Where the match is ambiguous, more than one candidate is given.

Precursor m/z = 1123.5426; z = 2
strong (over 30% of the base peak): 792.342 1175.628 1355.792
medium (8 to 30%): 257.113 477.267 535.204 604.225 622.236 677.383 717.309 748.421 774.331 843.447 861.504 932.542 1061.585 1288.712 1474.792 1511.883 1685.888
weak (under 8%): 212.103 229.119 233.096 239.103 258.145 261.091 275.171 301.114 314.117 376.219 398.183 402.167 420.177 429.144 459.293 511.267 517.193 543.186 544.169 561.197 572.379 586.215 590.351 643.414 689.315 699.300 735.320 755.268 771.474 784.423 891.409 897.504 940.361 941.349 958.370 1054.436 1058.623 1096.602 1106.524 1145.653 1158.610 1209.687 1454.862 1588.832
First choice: EMADNPNWINEAIASITTQK
Chance of being right: 99%
Mods: none; Chemical formula: C96H152N26O34S; Calculated mass: 2245.0685 Da; Bond coverage: 15 of 19; From protein: N(1)-aminopropylagmatine ureohydrolase (speB1, P72703); Taxon: Synechocystis sp.; Precursor neutral mass: 2245.071 Da; Stretches of unproven order: E1-M2, A3-N5, Q19-K20
Ions assigned:
- 212.103: internal NP
- 233.096: a2
- 258.145: y2-NH3
- 261.091: b2
- 275.171: y2
- 301.114: internal ADN
- 314.117: b3-H2O
- 376.219: y3
- 398.183: internal PNW
- 429.144: b4-H2O
- 477.267: y4
- 511.267: internal PNWI
- 543.186: b5-H2O
- 544.169: b5-NH3
- 561.197: b5
- 590.351: y5
- 677.383: y6
- 748.421: y7
- 755.268: b7-NH3
- 843.447: y15(2+)
- 861.504: y8
- 932.542: y9
- 940.361: b8-H2O
- 941.349: b8-NH3
- 958.370: b8
- 1054.436: b9-NH3
- 1061.585: y10
- 1158.610: y11-NH3
- 1175.628: y11
- 1288.712: y12
- 1474.792: y13
- 1588.832: y14
- 1685.888: y15

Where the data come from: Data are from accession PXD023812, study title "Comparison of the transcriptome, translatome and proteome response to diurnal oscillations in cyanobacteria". Material from Synechocystis sp. PCC 6803 substr. GT-I was analysed. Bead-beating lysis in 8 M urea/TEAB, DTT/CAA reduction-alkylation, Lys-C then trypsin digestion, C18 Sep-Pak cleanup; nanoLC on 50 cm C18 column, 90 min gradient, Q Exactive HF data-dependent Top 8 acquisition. The proteins were cleaved with trypsin. Acquisition: HCD on Q Exactive HF.